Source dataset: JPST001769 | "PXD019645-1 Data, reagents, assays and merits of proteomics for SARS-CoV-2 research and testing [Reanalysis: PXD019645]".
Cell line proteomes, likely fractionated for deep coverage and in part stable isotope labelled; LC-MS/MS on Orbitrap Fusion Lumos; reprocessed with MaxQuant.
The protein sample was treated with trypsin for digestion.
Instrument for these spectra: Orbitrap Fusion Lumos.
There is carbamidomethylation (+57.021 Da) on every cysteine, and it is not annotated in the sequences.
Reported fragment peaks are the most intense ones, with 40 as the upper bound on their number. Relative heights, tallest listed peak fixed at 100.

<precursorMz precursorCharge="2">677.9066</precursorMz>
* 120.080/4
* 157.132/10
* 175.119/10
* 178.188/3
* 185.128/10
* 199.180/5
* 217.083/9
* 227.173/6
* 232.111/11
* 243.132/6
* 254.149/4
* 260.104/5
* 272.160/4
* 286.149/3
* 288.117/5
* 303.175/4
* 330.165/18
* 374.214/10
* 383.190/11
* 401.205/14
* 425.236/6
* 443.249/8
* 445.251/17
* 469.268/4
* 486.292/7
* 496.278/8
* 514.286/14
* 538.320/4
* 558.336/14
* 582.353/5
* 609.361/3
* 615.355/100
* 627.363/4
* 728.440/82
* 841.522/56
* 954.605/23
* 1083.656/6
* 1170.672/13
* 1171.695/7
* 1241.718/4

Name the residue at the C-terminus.
Arginine, written R.

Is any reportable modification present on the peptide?
None.

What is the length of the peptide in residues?
Number of residues: 13.

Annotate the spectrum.
615.355 (y6), 728.440 (y7), 841.522 (y8), 954.605 (y9), 330.165 (internal-SEL), 445.251 (y4), 401.205 (b4), 514.286 (b5), 558.336 (y5), 1170.672 (y11), 383.190 (b4-H2O), 157.132 (a2), 175.119 (y1), 374.214 (y3), 185.128 (b2), 217.083 (internal-SE), 496.278 (b5-H2O), 443.249 (internal-SELL), 486.292 (a5), 1083.656 (y10), 227.173 (internal-LL), 243.132 (internal-EL), 199.180 (internal-LL-CO), 288.117 (internal-ASE), 1241.718 (y12), 272.160 (b3), 254.149 (b3-H2O), 303.175 (y2), 286.149 (y2-NH3), 609.361 (b6-H2O)

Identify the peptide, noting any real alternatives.
LASELLLGLAAQR
How sure: 0.99
Other contenders: nothing close

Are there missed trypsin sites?
Missed cleavages: none.

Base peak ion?
m/z 615.355: y6, the last 6 residues (GLAAQR), charge 1+.

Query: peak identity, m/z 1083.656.
You are looking at y10 at m/z 1083.656, which corresponds to the last 10 residues (ELLLGLAAQR), charge 1+.

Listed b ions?
b2, b3, b4 and b5.